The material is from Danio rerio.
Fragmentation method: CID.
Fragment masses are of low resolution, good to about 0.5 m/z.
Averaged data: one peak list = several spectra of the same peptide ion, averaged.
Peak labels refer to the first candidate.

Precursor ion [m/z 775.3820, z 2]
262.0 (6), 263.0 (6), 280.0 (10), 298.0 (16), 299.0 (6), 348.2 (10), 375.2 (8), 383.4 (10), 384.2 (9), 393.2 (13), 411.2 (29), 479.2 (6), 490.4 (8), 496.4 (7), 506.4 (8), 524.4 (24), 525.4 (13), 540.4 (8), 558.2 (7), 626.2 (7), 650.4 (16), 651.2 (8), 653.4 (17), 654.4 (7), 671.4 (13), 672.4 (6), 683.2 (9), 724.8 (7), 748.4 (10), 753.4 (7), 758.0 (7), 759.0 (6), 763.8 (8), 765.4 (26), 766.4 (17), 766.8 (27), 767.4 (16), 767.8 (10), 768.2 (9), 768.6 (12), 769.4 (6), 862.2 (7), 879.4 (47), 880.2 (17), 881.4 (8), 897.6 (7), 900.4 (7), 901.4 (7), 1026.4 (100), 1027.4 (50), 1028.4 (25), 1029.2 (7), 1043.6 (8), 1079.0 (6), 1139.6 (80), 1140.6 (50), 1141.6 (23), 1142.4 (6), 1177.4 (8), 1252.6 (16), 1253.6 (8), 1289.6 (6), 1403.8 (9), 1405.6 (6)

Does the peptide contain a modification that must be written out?
Yes. To be listed: carbamidomethylation on C9.

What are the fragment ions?
- y2, 262.0
- b3-H2O, 280.0
- b3, 298.0
- y3, 375.2
- y6²⁺ or a4, 383.4
- b4-H2O, 393.2
- b4, 411.2
- y4, 490.4
- a5, 496.4
- b5-H2O, 506.4
- b5, 524.4
- y5, 650.4
- b6-H2O, 653.4
- b6-H2O+i, 654.4
- b6, 671.4
- b6+i, 672.4
- y6-NH3, 748.4
- y6, 765.4
- y7, 879.4
- b8, 900.4
- y8, 1026.4
- y8+i, 1027.4
- b9-NH3, 1043.6
- y9, 1139.6
- y9+i, 1140.6
- y10, 1252.6
- y10+i, 1253.6
- b12, 1403.8

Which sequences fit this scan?
* SPLIIFNDC[+57.0215]DLDK - 99%

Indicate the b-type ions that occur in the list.
b3, b4, b5, b6, b8 and b12.